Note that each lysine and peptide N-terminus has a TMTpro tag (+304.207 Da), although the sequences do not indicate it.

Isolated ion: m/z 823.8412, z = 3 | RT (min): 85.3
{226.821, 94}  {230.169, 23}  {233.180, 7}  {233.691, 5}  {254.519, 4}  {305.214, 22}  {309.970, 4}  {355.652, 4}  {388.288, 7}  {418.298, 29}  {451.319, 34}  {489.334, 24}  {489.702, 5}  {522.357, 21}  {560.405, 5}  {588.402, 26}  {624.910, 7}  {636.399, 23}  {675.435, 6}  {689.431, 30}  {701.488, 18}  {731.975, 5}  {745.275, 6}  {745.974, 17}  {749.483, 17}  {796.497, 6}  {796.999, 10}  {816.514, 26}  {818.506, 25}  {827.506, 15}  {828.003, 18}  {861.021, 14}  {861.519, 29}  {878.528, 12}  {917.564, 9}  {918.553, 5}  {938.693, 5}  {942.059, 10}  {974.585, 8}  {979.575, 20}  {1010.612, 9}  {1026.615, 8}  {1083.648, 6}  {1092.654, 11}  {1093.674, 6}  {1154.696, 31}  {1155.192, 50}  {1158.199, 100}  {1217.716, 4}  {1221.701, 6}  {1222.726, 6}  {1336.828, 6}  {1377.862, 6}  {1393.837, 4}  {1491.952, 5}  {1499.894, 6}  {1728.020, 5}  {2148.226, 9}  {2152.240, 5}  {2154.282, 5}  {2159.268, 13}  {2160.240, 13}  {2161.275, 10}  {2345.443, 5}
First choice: LAVIDKEITELNAK
ID confidence: very high
PTMs: only the fixed ones
Formula: C93[13C]21H196N20[15N]6O32
Calculated monoisotopic mass: 2468.5036 Da
Error: -0.7 ppm
Intensity explained: 48%
Species: Bdellovibrio bacteriovorus
Ion assignments: 305.214 cleaved tag; 418.298 b1; 451.319 y1; 489.334 b2; 522.357 y2; 560.405 a3; 588.402 b3; 624.910 b6++; 636.399 y3; 675.435 int. KEI; 689.431 b7++; 701.488 b4; 745.974 b8++; 749.483 y4; 796.497 b9++; 796.999 b9++ isotope; 816.514 b5; 818.506 y9-H2O++; 827.506 y9++; 828.003 y9++ isotope; 861.021 b10++; 878.528 y5; 917.564 b11++; 974.585 b12++; 979.575 y6; 1026.615 y13++; 1092.654 y7; 1221.701 y8; 1377.862 b7

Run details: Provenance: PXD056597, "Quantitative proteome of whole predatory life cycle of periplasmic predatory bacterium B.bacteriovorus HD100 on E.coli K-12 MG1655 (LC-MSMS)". The sample was taken from Bdellovibrio bacteriovorus HD100. The sample: strain: HD100 and K-12 MG1655; material: cell pellet; genotype: wild type; medium: Ca/HEPES buffer. Protease for the digest: trypsin. Measurements were performed with Orbitrap Fusion Lumos as the instrument.